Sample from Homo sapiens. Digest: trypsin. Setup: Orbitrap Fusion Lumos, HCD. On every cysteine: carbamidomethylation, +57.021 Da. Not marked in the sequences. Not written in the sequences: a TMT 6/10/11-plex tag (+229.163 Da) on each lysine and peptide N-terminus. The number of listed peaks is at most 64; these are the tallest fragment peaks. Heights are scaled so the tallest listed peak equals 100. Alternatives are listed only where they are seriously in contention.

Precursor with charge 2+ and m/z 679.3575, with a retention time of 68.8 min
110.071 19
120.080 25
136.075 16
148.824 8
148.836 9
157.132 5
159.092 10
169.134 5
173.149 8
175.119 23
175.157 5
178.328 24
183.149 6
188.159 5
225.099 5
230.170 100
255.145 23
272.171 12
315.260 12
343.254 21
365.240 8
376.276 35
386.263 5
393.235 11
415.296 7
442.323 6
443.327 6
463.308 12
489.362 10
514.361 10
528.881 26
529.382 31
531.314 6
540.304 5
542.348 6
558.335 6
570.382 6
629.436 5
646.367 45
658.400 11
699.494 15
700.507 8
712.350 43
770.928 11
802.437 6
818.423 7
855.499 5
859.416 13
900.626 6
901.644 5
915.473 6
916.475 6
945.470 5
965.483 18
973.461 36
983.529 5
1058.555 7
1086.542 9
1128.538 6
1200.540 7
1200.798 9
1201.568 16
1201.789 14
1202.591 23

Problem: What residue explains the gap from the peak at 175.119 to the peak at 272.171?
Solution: The difference is 97.052, which corresponds to proline (P), residue mass 97.053.

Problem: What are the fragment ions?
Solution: y1 at 175.119; y2 at 272.171; y5 at 646.367; y8 at 965.483; b1 at 393.235; b2 at 540.304; b4 at 712.350; b5 at 859.416; b6 at 973.461; b7 at 1086.542; y2-NH3 at 255.145; a1 at 365.240; a6 at 945.470; a7 at 1058.555; imm(F) at 120.080; imm(Y) at 136.075; tag ion at 230.170

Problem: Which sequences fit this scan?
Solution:
- YFGDFNLPR: very high

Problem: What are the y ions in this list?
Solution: y1, y2, y5 and y8.

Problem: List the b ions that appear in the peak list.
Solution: b1, b2, b4, b5, b6 and b7.

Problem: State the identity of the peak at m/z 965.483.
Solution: Identity of m/z 965.483: y8 - the last 8 residues (FGDFNLPR), charge 1+.

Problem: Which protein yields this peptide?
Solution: Lupus La protein (SSB, P05455), residues 24 to 32.